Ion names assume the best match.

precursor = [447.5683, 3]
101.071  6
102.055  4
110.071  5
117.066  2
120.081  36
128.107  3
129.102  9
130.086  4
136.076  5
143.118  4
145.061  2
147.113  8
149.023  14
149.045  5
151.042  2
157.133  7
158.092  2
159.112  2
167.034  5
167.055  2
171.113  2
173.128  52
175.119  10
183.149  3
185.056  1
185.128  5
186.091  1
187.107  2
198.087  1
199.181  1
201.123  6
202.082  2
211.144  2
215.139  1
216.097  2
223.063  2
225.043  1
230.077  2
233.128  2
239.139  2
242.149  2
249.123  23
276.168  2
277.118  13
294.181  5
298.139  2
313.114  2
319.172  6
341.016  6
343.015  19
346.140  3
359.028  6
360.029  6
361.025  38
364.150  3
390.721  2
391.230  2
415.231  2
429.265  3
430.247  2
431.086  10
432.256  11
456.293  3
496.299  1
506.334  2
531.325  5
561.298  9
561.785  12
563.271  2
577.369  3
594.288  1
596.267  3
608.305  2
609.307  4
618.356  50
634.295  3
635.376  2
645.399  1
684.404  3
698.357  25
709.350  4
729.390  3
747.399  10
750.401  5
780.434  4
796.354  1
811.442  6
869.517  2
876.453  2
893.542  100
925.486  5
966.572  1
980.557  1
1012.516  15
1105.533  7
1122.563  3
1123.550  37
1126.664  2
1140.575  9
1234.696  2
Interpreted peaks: 101.071 -> imm(Q), 110.071 -> imm(H), 158.092 -> y1-NH3, 173.128 -> a2, 175.119 -> y1, 201.123 -> b2, 276.168 -> y2, 561.298 -> y5, 561.785 -> y10-H2O++, 698.357 -> y6, 811.442 -> y7, 925.486 -> y8, 1012.516 -> y9, 1122.563 -> y10-H2O, 1123.550 -> y10-NH3, 1140.575 -> y10
Top candidate: SIQSNIHDAVTR
Estimated confidence: 0.99
Chemical formula: C55H93N19O20 | Calculated monoisotopic mass: 1339.6844 Da | Share of listed intensity explained: 27% | Bond coverage: 8 of 11 | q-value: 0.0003 | Observed mass: 1339.683 Da | Stretches of unproven order: S1-I2, D8-V10

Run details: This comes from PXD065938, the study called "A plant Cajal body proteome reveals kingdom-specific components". Taxon: Nicotiana benthamiana. Recorded for this sample: material: leaf nuclear fractions and isolated Cajal bodies; extract: fluorescence-activated sorted nuclei and particles, crosslink reversed; method: label-free, Orbitrap Exploris 480, top20 HCD; pooled peak list. Proteolytic enzyme: trypsin. The peak lists were processed by MaxQuant, which moves fragments of known charge to their 1+ m/z.